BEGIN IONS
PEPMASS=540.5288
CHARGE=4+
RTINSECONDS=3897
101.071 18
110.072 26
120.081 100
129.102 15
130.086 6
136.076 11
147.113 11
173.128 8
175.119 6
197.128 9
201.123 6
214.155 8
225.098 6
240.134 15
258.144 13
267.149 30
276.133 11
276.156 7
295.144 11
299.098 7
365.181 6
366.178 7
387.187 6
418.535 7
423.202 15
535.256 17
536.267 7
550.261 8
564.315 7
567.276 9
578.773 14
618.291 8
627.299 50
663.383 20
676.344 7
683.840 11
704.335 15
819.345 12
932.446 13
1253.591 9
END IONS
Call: FFQIGTVLPSHLDHYQEK (firm)
Modifications: none
Assignments: 101.071 (imm. Q), 110.072 (imm. H), 120.081 (imm. F), 129.102 (y1-H2O), 130.086 (y1-NH3), 136.076 (imm. Y), 147.113 (y1), 173.128 (int. TV-CO), 201.123 (int. TV), 225.098 (int. SH), 258.144 (y2-H2O), 267.149 (a2), 276.133 (int. FQ), 276.156 (y2), 295.144 (b2), 366.178 (int. HLD), 387.187 (y3-NH3), 418.535 (y10^3+), 423.202 (b3), 535.256 (y8^2+), 536.267 (p-NH3^4+), 550.261 (int. PSHLD), 567.276 (y4), 578.773 (y9^2+), 618.291 (y10-H2O^2+), 627.299 (y10^2+), 676.344 (b6-H2O), 683.840 (y11^2+), 704.335 (y5), 932.446 (y7), 1253.591 (y10)

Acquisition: Source species: Drosophila melanogaster. The sample was digested using trypsin. Instrument: Q Exactive; fragmentation: HCD.